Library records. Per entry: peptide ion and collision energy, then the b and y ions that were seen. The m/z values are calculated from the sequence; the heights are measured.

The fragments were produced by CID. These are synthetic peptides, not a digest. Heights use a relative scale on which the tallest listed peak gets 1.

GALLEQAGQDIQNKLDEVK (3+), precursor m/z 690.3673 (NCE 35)
(242.150,0.090) = b3, (246.181,0.010) = y2, (355.234,0.080) = b4, (423.240,0.010) = y7^2, (484.277,0.070) = b5,
(487.269,0.030) = y8^2, (543.811,0.040) = y9^2, (601.325,0.040) = y10^2, (603.335,0.010) = y5, (612.335,0.040) = b6,
(665.354,0.070) = y11^2, (683.372,0.050) = b7, (729.383,0.280) = y13^2, (740.394,0.010) = b8, (793.413,0.390) = y14^2,
(857.934,1.000) = y15^2, (912.460,0.030) = b17^2, (914.476,0.560) = y16^2, (961.995,0.010) = b18^2, (971.018,0.090) = y17^2,
(1096.563,0.010) = b11

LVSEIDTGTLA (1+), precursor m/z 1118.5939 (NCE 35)
(542.318,0.032) = b5, (577.283,0.032) = y6, (657.345,0.097) = b6, (690.367,0.032) = y7, (758.393,0.097) = b7,
(815.415,0.113) = b8, (906.441,0.032) = y9, (916.462,0.500) = b9, (1005.510,0.016) = y10, (1029.546,1.000) = b10

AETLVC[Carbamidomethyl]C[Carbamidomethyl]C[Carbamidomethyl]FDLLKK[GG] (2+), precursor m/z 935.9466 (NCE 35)
(261.156,0.020) = y1, (302.135,0.050) = b3, (389.251,0.460) = y2, (415.219,0.090) = b4, (502.335,0.220) = y3,
(514.287,0.110) = b5, (615.419,0.320) = y4, (674.318,0.060) = b6, (679.307,0.100) = y9^2, (728.841,0.110) = y10^2,
(730.446,0.220) = y5, (785.383,0.200) = y11^2, (805.872,0.010) = b13^2, (834.348,0.050) = b7, (835.907,0.280) = y12^2,
(877.514,0.130) = y6, (900.428,0.060) = y13^2, (994.379,0.030) = b8, (1037.545,0.170) = y7, (1141.448,0.040) = b9,
(1197.575,0.320) = y8, (1256.474,0.170) = b10, (1357.606,1.000) = y9, (1369.558,0.130) = b11, (1456.675,0.280) = y10,
(1482.643,0.180) = b12, (1569.759,0.030) = y11, (1610.738,0.070) = b13

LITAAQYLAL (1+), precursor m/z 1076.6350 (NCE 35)
(598.356,0.056) = b6, (607.345,0.022) = y5, (678.382,0.022) = y6, (761.419,0.244) = b7, (850.467,0.044) = y8,
(874.503,0.567) = b8, (945.540,1.000) = b9, (963.551,0.189) = y9

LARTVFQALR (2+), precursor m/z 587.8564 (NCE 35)
(175.119,0.150) = y1, (185.128,0.040) = b2, (271.176,0.070) = b5^2, (288.203,0.050) = y2, (341.230,0.200) = b3,
(344.711,0.010) = b6^2, (359.240,0.150) = y3, (408.740,0.070) = b7^2, (442.277,0.060) = b4, (444.259,0.070) = b8^2,
(487.299,0.420) = y4, (495.796,0.230) = y8^2, (500.801,0.030) = b9^2, (531.314,0.190) = y9^2, (541.346,0.120) = b5,
(634.367,0.520) = y5, (688.414,0.170) = b6, (733.436,0.410) = y6, (816.473,0.410) = b7, (834.483,1.000) = y7,
(887.510,0.560) = b8, (1000.594,0.790) = b9

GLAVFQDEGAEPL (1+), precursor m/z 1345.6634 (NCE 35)
(616.345,0.020) = b6, (731.372,0.030) = b7, (858.384,0.010) = y8, (860.415,0.050) = b8, (917.436,0.030) = b9,
(988.473,0.140) = b10, (1005.452,0.020) = y9, (1117.516,1.000) = b11, (1214.569,0.030) = b12

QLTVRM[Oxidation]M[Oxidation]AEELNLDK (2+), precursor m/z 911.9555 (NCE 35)
(262.140,0.028) = y2, (343.198,0.014) = b3, (375.224,0.042) = y3, (446.723,0.042) = b7^2, (466.240,0.042) = y8^2,
(482.241,0.028) = b8^2, (489.267,0.056) = y4, (598.367,0.028) = b5, (602.351,0.139) = y5, (611.284,0.028) = b10^2,
(667.826,0.028) = b11^2, (691.326,0.028) = y11^2, (724.847,0.097) = b12^2, (731.393,0.153) = y6, (740.860,0.069) = y12^2,
(781.389,0.083) = b13^2, (791.384,0.028) = y13^2, (838.903,0.472) = b14^2, (847.926,1.000) = y14^2, (860.436,0.069) = y7,
(892.438,0.056) = b7, (931.473,0.028) = y8, (1078.509,0.028) = y9, (1092.518,0.083) = b9, (1221.560,0.111) = b10,
(1334.644,0.056) = b11, (1448.687,0.056) = b12, (1561.771,0.042) = b13, (1581.761,0.014) = y13, (1676.798,0.069) = b14

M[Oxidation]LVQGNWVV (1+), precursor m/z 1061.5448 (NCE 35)
(360.195,0.060) = b3, (488.254,0.050) = b4, (545.275,0.010) = b5, (659.318,0.110) = b6, (702.357,0.210) = y6,
(801.425,0.140) = y7, (845.397,0.540) = b7, (944.466,1.000) = b8

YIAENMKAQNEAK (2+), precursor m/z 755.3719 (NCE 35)
(218.150,0.030) = y2, (277.155,0.130) = b2, (347.193,0.040) = y3, (348.192,0.090) = b3, (460.237,0.010) = y8^2,
(461.235,0.230) = y4, (477.234,0.110) = b4, (517.258,0.190) = y9^2, (581.780,0.080) = y10^2, (589.294,0.240) = y5,
(591.277,0.020) = b5, (617.298,1.000) = y11^2, (660.331,0.610) = y6, (673.840,0.060) = y12^2, (682.319,0.020) = b12^2,
(722.318,0.030) = b6, (850.413,0.280) = b7, (921.450,0.140) = b8, (1033.510,0.400) = y9, (1049.508,0.130) = b9,
(1162.552,0.240) = y10, (1163.551,0.130) = b10, (1233.589,0.340) = y11, (1292.594,0.110) = b11, (1346.673,0.020) = y12,
(1363.631,0.080) = b12

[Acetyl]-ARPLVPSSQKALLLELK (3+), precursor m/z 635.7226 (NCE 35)
(260.197,0.170) = y2, (270.156,0.060) = b2, (382.227,0.020) = b7^2, (389.239,0.030) = y3, (400.268,0.030) = y7^2,
(464.315,0.050) = y8^2, (480.293,0.090) = b4, (502.324,0.060) = y4, (528.345,0.070) = y9^2, (571.861,0.050) = y10^2,
(579.361,1.000) = b5, (589.338,0.140) = b11^2, (615.408,0.100) = y5, (645.880,0.030) = b12^2, (663.903,0.150) = y12^2,
(676.414,0.010) = b6, (713.437,0.020) = y13^2, (728.492,0.150) = y6, (758.964,0.020) = b14^2, (763.446,0.090) = b7,
(799.529,0.380) = y7, (818.506,0.120) = y15^2, (823.485,0.110) = b15^2, (850.478,0.080) = b8, (880.027,0.030) = b16^2,
(927.624,0.100) = y8, (978.537,0.200) = b9, (1055.682,0.010) = y9, (1106.632,0.010) = b10, (1142.714,0.010) = y10,
(1326.799,0.010) = y12

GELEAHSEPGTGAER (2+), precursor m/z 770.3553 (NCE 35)
(300.155,0.020) = b3, (304.162,0.010) = y2, (429.198,0.020) = b4, (432.220,0.040) = y4, (500.235,0.030) = b5,
(520.741,0.180) = y10^2, (533.268,0.020) = y5, (556.260,0.100) = y11^2, (590.289,0.030) = y6, (618.778,0.040) = b13^2,
(620.781,0.080) = y12^2, (637.294,0.270) = b6, (677.323,0.330) = y13^2, (687.342,1.000) = y7, (724.326,0.210) = b7,
(741.845,0.030) = y14^2, (816.385,0.250) = y8, (853.369,0.400) = b8, (903.417,0.580) = y9, (1007.443,0.010) = b10,
(1040.476,0.330) = y10, (1108.491,0.020) = b11, (1111.513,0.140) = y11, (1236.549,0.020) = b13, (1240.555,0.020) = y12,
(1365.592,0.040) = b14

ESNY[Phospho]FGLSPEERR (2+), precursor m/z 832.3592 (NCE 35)
(331.220,0.260) = y2, (387.199,0.040) = y6^2, (443.741,0.080) = y7^2, (460.263,0.210) = y3, (472.251,0.310) = y8^2,
(545.786,0.340) = y9^2, (574.154,0.050) = b4, (589.305,0.050) = y4, (686.358,1.000) = y5, (721.223,0.080) = b5,
(724.322,0.210) = y11^2, (745.303,0.070) = b12^2, (767.838,0.290) = y12^2, (773.390,0.940) = y6, (778.244,0.060) = b6,
(886.474,0.080) = y7, (891.328,0.130) = b7, (943.496,0.260) = y8, (978.360,0.060) = b8, (1090.564,0.080) = y9,
(1204.456,0.060) = b10, (1333.594,0.080) = y10, (1489.599,0.070) = b12

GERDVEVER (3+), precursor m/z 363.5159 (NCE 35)
(175.119,0.170) = y1, (187.071,0.050) = b2, (202.119,0.230) = y3^2, (229.603,0.040) = b4^2, (266.640,0.080) = y4^2,
(279.138,0.320) = b5^2, (304.162,0.350) = y2, (316.174,0.060) = y5^2, (343.172,0.070) = b3, (343.659,0.740) = b6^2,
(393.193,0.180) = b7^2, (403.230,1.000) = y3, (451.738,0.130) = y7^2, (458.199,0.120) = b4, (516.259,0.020) = y8^2,
(532.273,0.250) = y4, (557.268,0.170) = b5, (686.310,0.110) = b6